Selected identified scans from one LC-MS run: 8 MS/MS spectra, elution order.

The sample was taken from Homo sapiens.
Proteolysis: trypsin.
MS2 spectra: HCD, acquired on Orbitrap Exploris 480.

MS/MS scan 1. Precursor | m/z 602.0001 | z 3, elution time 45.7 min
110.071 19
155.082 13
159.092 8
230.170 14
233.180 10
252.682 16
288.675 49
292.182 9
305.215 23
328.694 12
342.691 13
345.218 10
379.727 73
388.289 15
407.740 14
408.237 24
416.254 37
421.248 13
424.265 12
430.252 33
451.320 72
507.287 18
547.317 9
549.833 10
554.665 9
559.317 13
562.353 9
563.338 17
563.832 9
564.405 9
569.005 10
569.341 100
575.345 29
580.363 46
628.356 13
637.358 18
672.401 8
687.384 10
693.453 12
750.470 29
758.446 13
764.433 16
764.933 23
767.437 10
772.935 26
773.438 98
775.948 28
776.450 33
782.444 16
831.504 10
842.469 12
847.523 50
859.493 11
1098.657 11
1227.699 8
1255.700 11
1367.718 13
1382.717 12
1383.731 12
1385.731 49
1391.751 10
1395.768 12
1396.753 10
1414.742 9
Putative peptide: [+304.2071]-RDLS[+79.9663]TPGLEK[+304.2071], 90%; or [+304.2071]-RDLST[+79.9663]PGLEK[+304.2071], 10%
Modifications: a TMTpro tag on the N-terminus, phosphorylation on S4 and a TMTpro tag on K10 | Molecular formula: C63[13C]14H133N16[15N]4O26P | Calculated monoisotopic mass: 1802.9789 Da | From protein: Microtubule-associated protein 1B (MAP1B, P46821) | Location: 1849-1858 | Observed mass: 1802.978 Da | Residues whose order the peaks leave open: R1-D2, S4-T5
Matched peaks, assuming the first:
* 451.320 = y1
* 580.363 = y2
* 693.453 = y3
* 750.470 = y4
* 847.523 = y5
* 424.265 = y5++
* 288.675 = b2++
* 345.218 = b3++
* 562.353 = y2-H2O
* 563.338 = y2-NH3
* 559.317 = b2-NH3
* 672.401 = b3-NH3
* 758.446 = b4-H3PO4
* 379.727 = b4-H3PO4++
* 859.493 = b5-H3PO4
* 430.252 = b5-H3PO4++
* 507.287 = b7-H3PO4++
* 563.832 = b8-H3PO4++
* 1255.700 = b9-H3PO4
* 628.356 = b9-H3PO4++
* 569.341 = precursor-H3PO4+++
* 155.082 = internal-PG
* 305.215 = whole tag

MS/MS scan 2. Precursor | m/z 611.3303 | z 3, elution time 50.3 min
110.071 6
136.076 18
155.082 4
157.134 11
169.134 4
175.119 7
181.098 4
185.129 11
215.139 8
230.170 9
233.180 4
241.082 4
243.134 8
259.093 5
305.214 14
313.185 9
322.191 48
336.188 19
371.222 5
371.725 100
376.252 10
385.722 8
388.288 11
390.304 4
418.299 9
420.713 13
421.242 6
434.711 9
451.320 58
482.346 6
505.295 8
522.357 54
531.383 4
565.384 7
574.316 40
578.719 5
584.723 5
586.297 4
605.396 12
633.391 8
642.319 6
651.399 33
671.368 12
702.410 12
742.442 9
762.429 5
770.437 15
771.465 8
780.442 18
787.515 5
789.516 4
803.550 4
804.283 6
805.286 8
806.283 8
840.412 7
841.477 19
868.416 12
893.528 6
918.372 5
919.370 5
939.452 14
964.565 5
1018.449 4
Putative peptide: [+304.2071]-AES[+79.9663]PVALEEAK[+304.2071], 99%
Modifications: a TMTpro tag on the N-terminus, phosphorylation on S3 and a TMTpro tag on K11 | Molecular formula: C65[13C]14H133N14[15N]4O28P | Calculated monoisotopic mass: 1830.9625 Da | From protein: Protein HEXIM2 (HEXIM2, Q96MH2) | Location: 12-22 | Observed mass: 1830.969 Da | Residues whose order the peaks leave open: S3-V5
Matched peaks:
* 451.320 = y1
* 522.357 = y2
* 651.399 = y3
* 780.442 = y4
* 893.528 = y5
* 964.565 = y6
* 376.252 = b1
* 505.295 = b2
* 868.416 = b5
* 939.452 = b6
* 633.391 = y3-H2O
* 762.429 = y4-H2O
* 574.316 = b3-H3PO4
* 671.368 = b4-H3PO4
* 770.437 = b5-H3PO4
* 841.477 = b6-H3PO4
* 305.214 = whole tag

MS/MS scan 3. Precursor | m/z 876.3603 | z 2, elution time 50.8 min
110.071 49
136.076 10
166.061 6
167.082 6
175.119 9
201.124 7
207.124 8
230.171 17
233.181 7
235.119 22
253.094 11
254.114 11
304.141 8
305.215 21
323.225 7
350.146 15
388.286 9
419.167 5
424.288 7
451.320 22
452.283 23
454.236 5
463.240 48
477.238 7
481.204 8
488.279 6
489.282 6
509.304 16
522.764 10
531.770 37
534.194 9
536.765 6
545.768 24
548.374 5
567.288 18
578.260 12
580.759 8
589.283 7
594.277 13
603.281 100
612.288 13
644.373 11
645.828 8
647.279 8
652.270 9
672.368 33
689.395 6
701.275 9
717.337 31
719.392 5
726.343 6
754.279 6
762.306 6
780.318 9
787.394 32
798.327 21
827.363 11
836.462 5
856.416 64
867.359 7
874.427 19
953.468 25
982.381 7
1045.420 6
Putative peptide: [+304.2071]-FGYDS[+79.9663]PHDLDSD, 99%
Modifications: a TMTpro tag on the N-terminus and phosphorylation on S5 | Molecular formula: C67[13C]7H104N15[15N]2O30P | Calculated monoisotopic mass: 1750.7048 Da | From protein: Probable RNA polymerase II nuclear localization protein SLC7A6OS (SLC7A6OS, Q96CW6) | Location: 298-309 | Observed mass: 1750.706 Da | Residues whose order the peaks leave open: H7-D8, L9-D12
Matched peaks:
* 701.275 = y6
* 798.327 = y7
* 452.283 = b1
* 509.304 = b2
* 672.368 = b3
* 787.394 = b4
* 652.270 = b8++
* 780.318 = y7-H2O
* 982.381 = y9-H3PO4
* 856.416 = b5-H3PO4
* 953.468 = b6-H3PO4
* 545.768 = b7-H3PO4++
* 603.281 = b8-H3PO4++
* 717.337 = b10-H3PO4++
* 424.288 = a1
* 644.373 = a3
* 867.359 = precursor-H2O++
* 207.124 = internal-PH-CO
* 235.119 = internal-PH
* 253.094 = internal-HD
* 350.146 = internal-PHD
* 481.204 = internal-HDLD
* 578.260 = internal-PHDLD
* 110.071 = immonium H
* 136.076 = immonium Y
* 305.215 = whole tag

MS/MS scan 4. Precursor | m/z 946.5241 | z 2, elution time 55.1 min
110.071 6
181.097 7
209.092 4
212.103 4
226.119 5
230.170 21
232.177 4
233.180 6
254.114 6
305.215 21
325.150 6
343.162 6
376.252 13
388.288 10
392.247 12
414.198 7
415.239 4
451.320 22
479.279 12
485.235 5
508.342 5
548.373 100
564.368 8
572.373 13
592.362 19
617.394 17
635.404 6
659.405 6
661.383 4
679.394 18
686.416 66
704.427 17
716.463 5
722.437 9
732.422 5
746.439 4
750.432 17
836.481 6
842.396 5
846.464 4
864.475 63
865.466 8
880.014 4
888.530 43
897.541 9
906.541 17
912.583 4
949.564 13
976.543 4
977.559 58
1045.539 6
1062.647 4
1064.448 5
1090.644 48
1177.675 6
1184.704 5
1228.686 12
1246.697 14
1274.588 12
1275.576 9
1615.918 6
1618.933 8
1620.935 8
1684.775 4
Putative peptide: [+304.2071]-SSLSANIISS[+79.9663]PK[+304.2071], 95%
Modifications: a TMTpro tag on the N-terminus, phosphorylation on S10 and a TMTpro tag on K12 | Molecular formula: C67[13C]14H141N16[15N]4O28P | Calculated monoisotopic mass: 1891.0313 Da | From protein: Ubiquitin carboxyl-terminal hydrolase 32 (USP32, Q8NFA0) | Location: 1363-1374 | Observed mass: 1891.034 Da | Residues whose order the peaks leave open: none
Matched peaks:
* 451.320 = y1
* 548.373 = y2
* 392.247 = b1
* 479.279 = b2
* 592.362 = b3
* 679.394 = b4
* 750.432 = b5
* 864.475 = b6
* 977.559 = b7
* 1090.644 = b8
* 1177.675 = b9
* 617.394 = y3-H3PO4
* 704.427 = y4-H3PO4
* 661.383 = b4-H2O
* 732.422 = b5-H2O
* 846.464 = b6-H2O
* 1246.697 = b10-H3PO4
* 564.368 = a3
* 722.437 = a5
* 836.481 = a6
* 949.564 = a7
* 1062.647 = a8
* 897.541 = precursor-H3PO4++
* 305.215 = whole tag

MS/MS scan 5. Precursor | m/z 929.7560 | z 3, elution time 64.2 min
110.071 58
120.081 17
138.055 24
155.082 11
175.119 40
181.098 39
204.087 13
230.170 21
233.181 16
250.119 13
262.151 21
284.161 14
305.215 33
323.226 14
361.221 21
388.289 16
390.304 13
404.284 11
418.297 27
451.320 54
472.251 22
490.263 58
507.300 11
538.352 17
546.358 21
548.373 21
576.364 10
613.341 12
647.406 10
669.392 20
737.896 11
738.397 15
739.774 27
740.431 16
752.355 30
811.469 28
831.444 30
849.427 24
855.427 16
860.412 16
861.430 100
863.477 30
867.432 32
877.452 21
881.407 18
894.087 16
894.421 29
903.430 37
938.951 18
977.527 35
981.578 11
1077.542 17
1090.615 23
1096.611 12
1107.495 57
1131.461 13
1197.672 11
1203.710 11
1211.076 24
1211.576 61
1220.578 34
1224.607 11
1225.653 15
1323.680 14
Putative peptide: [+304.2071]-LQTT[+79.9663]DNLLPMS[+79.9663]PEEFDEVSR selected as M+2, 90%
Modifications: a TMTpro tag on the N-terminus, phosphorylation on T4 and phosphorylation on S11 | Molecular formula: C107[13C]7H184N26[15N]2O46P2S | Calculated monoisotopic mass: 2784.2291 Da | From protein: Signal transducer and activator of transcription 1-alpha/beta (STAT1, P42224) | Location: 717-736 | Observed mass: 2786.246 Da (M+2 peak) | Residues whose order the peaks leave open: T4-S11, P12-E13, F15-D16
Matched peaks:
* 175.119 = y1
* 262.151 = y2
* 361.221 = y3
* 490.263 = y4
* 752.355 = y6
* 881.407 = y7
* 1107.495 = y9
* 418.297 = b1
* 546.358 = b2
* 647.406 = b3
* 472.251 = y4-H2O
* 390.304 = a1
* 120.081 = immonium F
* 305.215 = whole tag

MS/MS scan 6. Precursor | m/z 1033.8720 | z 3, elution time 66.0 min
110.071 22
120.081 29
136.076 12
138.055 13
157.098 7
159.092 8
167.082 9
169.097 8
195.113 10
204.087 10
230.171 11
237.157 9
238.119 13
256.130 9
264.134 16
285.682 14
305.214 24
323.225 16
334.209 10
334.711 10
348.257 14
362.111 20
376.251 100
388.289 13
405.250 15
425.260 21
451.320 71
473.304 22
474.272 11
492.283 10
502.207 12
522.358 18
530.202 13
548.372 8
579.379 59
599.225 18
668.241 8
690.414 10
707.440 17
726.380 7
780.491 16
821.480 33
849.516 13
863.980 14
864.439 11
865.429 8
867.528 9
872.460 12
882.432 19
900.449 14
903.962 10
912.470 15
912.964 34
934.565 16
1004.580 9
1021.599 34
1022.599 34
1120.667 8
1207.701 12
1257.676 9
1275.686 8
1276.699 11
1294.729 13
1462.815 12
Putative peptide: [+304.2071]-APPPLSFSSSPPS[+79.9663]PASSVSLNQGAK[+304.2071] selected as M+1, 85%; or [+304.2071]-APPPLSFSSS[+79.9663]PPSPASSVSLNQGAK[+304.2071] selected as M+1, 5%
Modifications: a TMTpro tag on the N-terminus, phosphorylation on S13 and a TMTpro tag on K25 | Molecular formula: C122[13C]14H219N30[15N]4O45P | Calculated monoisotopic mass: 3097.5982 Da | From protein: Sickle tail protein homolog (KIAA1217, Q5T5P2) | Location: 1887-1911 | Observed mass: 3098.594 Da (M+1 peak) | Residues whose order the peaks leave open: P3-L5, F7-S10, P11-S13, P14-A15
Matched peaks, assuming the first:
* 451.320 = y1
* 522.358 = y2
* 579.379 = y3
* 707.440 = y4
* 821.480 = y5
* 934.565 = y6
* 1021.599 = y7
* 1120.667 = y8
* 1207.701 = y9
* 1294.729 = y10
* 1462.815 = y12
* 912.470 = y15++
* 376.251 = b1
* 473.304 = b2
* 780.491 = b5
* 867.528 = b6
* 1275.686 = b10
* 690.414 = y4-NH3
* 1004.580 = y7-NH3
* 903.962 = y15-NH3++
* 849.516 = b6-H2O
* 1257.676 = b10-H2O
* 348.257 = a1
* 169.097 = internal-PA
* 195.113 = internal-PP
* 238.119 = internal-PAS-H2O
* 256.130 = internal-PAS
* 362.111 = internal-PPS[+79.9663]
* 405.250 = internal-PPPL
* 492.283 = internal-PPPLS
* 530.202 = internal-PPS[+79.9663]PA
* 120.081 = immonium F
* 305.214 = whole tag
* 912.964 = y15++ iso1
* 1022.599 = y7 iso1
* 1276.699 = b10 iso1

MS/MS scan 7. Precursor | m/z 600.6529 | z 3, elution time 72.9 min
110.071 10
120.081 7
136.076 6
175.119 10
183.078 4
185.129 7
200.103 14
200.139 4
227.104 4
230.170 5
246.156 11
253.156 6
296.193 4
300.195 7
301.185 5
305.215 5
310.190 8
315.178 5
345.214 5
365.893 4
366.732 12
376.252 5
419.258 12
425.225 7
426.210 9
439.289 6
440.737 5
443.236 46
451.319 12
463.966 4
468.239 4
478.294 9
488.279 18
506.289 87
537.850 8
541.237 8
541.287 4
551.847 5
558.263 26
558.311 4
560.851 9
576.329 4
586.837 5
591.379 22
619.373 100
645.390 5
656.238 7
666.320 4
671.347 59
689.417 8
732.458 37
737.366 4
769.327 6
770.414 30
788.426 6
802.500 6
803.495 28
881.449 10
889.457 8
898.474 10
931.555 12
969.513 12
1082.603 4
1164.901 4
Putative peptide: [+304.2071]-NSILAQVLDQS[+79.9663]AR selected as M+1, 99%
Modifications: a TMTpro tag on the N-terminus and phosphorylation on S11 | Molecular formula: C67[13C]7H129N20[15N]2O27P | Calculated monoisotopic mass: 1797.9311 Da | From protein: Programmed cell death protein 5 (PDCD5, O14737) | Location: 41-53 | Observed mass: 1798.937 Da (M+1 peak) | Residues whose order the peaks leave open: D9-S11
Matched peaks:
* 175.119 = y1
* 246.156 = y2
* 656.238 = y5
* 769.327 = y6
* 419.258 = b1
* 506.289 = b2
* 619.373 = b3
* 732.458 = b4
* 803.495 = b5
* 931.555 = b6
* 315.178 = y3-H3PO4
* 443.236 = y4-H3PO4
* 558.263 = y5-H3PO4
* 671.347 = y6-H3PO4
* 770.414 = y7-H3PO4
* 898.474 = y8-H3PO4
* 969.513 = y9-H3PO4
* 1082.603 = y10-H3PO4
* 488.279 = b2-H2O
* 478.294 = a2
* 591.379 = a3
* 185.129 = internal-LA
* 200.103 = internal-AQ
* 305.215 = whole tag

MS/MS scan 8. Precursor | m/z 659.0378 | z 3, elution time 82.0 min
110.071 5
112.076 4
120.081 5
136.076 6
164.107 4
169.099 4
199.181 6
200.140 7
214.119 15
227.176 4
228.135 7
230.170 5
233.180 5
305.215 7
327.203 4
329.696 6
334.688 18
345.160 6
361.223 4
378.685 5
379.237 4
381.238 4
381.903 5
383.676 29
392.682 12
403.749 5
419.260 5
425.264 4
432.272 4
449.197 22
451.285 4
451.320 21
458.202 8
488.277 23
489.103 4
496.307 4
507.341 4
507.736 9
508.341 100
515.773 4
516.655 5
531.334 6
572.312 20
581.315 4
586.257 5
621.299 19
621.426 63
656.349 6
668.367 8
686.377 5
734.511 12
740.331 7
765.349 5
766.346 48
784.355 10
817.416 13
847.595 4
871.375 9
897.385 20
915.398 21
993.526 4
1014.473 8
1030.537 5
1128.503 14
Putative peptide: [+304.2071]-NS[+79.9663]PTMVNLLLGK[+304.2071], 99%
Modifications: a TMTpro tag on the N-terminus, phosphorylation on S2 and a TMTpro tag on K12 | Molecular formula: C72[13C]14H150N17[15N]4O26PS | Calculated monoisotopic mass: 1974.0870 Da | From protein: Ankyrin repeat domain-containing protein 11 (ANKRD11, Q6UB99) | Location: 275-286 | Observed mass: 1974.092 Da | Residues whose order the peaks leave open: P3-T4
Matched peaks:
* 451.320 = y1
* 508.341 = y2
* 621.426 = y3
* 734.511 = y4
* 847.595 = y5
* 419.260 = b1
* 586.257 = b2
* 784.355 = b4
* 915.398 = b5
* 1014.473 = b6
* 1128.503 = b7
* 488.277 = b2-H3PO4
* 686.377 = b4-H3PO4
* 766.346 = b4-H2O
* 817.416 = b5-H3PO4
* 897.385 = b5-H2O
* 1030.537 = b7-H3PO4
* 199.181 = internal-LL-CO
* 200.140 = internal-NL-CO
* 214.119 = internal-VN
* 227.176 = internal-LL
* 228.135 = internal-NL
* 327.203 = internal-VNL
* 345.160 = internal-MVN
* 656.349 = internal-PTMVNL
* 305.215 = whole tag